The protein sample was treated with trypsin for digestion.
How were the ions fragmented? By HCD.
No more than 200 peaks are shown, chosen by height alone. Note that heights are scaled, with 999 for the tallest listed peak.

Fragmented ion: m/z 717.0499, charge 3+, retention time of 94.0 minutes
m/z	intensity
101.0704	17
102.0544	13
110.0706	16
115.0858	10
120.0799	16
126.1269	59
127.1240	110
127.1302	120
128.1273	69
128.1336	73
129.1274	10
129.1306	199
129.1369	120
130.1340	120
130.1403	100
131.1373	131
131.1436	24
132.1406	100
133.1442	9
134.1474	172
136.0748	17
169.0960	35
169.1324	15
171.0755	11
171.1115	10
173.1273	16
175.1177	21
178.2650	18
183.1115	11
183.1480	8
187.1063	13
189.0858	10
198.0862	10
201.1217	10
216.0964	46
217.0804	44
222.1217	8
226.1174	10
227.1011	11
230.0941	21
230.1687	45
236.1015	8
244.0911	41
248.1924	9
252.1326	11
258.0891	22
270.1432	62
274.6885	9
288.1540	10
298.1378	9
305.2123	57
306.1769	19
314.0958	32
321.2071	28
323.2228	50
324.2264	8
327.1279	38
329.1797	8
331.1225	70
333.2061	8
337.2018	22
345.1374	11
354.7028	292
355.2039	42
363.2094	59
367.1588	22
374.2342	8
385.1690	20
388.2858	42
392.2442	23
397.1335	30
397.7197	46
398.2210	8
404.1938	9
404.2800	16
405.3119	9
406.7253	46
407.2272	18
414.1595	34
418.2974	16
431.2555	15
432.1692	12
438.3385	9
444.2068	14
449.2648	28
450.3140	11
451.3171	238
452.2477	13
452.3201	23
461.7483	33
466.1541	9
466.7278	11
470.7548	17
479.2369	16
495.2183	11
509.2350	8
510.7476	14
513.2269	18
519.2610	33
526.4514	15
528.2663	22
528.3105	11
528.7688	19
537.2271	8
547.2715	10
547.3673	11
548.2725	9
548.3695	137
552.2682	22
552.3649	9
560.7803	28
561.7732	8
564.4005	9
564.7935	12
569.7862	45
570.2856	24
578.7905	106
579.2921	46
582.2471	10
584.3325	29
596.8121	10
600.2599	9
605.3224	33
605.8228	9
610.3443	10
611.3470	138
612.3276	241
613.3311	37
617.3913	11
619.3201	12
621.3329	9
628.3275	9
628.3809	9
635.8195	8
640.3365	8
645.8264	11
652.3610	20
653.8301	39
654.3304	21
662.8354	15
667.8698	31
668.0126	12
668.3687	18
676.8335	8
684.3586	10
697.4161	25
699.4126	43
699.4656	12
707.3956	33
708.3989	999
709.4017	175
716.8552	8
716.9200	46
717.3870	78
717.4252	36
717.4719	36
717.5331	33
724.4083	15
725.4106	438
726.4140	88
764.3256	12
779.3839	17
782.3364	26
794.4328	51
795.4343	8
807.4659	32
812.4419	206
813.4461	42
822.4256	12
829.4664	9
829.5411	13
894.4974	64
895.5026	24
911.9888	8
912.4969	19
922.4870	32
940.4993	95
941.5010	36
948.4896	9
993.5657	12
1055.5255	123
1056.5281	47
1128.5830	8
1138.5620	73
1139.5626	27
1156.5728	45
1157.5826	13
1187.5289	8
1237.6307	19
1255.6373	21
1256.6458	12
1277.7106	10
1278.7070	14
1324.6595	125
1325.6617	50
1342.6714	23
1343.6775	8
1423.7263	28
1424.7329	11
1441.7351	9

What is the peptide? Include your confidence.
(tmtpro)-SGYLSQDTVSVPC(cam)K(tmtpro)
Estimated probability: 99%

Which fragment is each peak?
101.0704 immonium Q, 126.1269 reporter ion, 127.1240 reporter ion, 127.1302 reporter ion, 128.1273 reporter ion, 128.1336 reporter ion, 129.1274 reporter ion, 129.1306 reporter ion, 129.1369 reporter ion, 130.1340 reporter ion, 130.1403 reporter ion, 131.1373 reporter ion, 131.1436 reporter ion, 132.1406 reporter ion, 133.1442 reporter ion, 134.1474 reporter ion, 136.0748 immonium Y, 169.0960 int VS-H2O, 173.1273 int LS-CO, 183.1115 int LS-H2O, 187.1063 int VS, 189.0858 int DT-CO, 198.0862 int SQ-H2O, 201.1217 int LS, 216.0964 int SQ, 217.0804 int DT, 230.0941 int PC(cam)-CO, 244.0911 int QD, 258.0891 int PC(cam), 270.1432 int TVS-H2O, 288.1540 int TVS, 305.2123 cleaved tag, 306.1769 y2++, 327.1279 int QDT-H2O, 329.1797 int LSQ, 331.1225 int SQD, 345.1374 int QDT, 354.7028 y3++, 355.2039 y3++ isotope, 392.2442 b1, 431.2555 b2-H2O, 432.1692 int SQDT, 444.2068 int LSQD, 449.2648 b2, 451.3171 y1, 452.3201 y1 isotope, 584.3325 a3, 596.8121 y8-NH3++, 605.3224 y8++, 605.8228 y8++ isotope, 611.3470 y2, 612.3276 b3, 613.3311 b3 isotope, 697.4161 a4, 707.3956 b4-H2O, 708.3989 y3, 709.4017 y3 isotope, 725.4106 b4, 726.4140 b4 isotope, 794.4328 b5-H2O, 795.4343 b5-H2O isotope, 807.4659 y4, 812.4419 b5, 813.4461 b5 isotope, 894.4974 y5, 895.5026 y5 isotope, 922.4870 b6-H2O, 940.4993 b6, 941.5010 b6 isotope, 993.5657 y6, 1055.5255 b7, 1056.5281 b7 isotope, 1128.5830 a8, 1138.5620 b8-H2O, 1139.5626 b8-H2O isotope, 1156.5728 b8, 1157.5826 b8 isotope, 1237.6307 b9-H2O, 1255.6373 b9, 1256.6458 b9 isotope, 1324.6595 b10-H2O, 1325.6617 b10-H2O isotope, 1342.6714 b10, 1343.6775 b10 isotope, 1423.7263 b11-H2O, 1424.7329 b11-H2O isotope, 1441.7351 b11

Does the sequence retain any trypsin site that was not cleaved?
No, none.

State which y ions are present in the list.
y1, y2, y3, y4, y5, y6 and y8.

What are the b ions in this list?
b1, b2, b3, b4, b5, b6, b7, b8, b9, b10 and b11.

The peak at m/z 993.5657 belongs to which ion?
m/z 993.5657 is assigned as y6, that is, the last 6 residues (VSVPCK), charge 1+.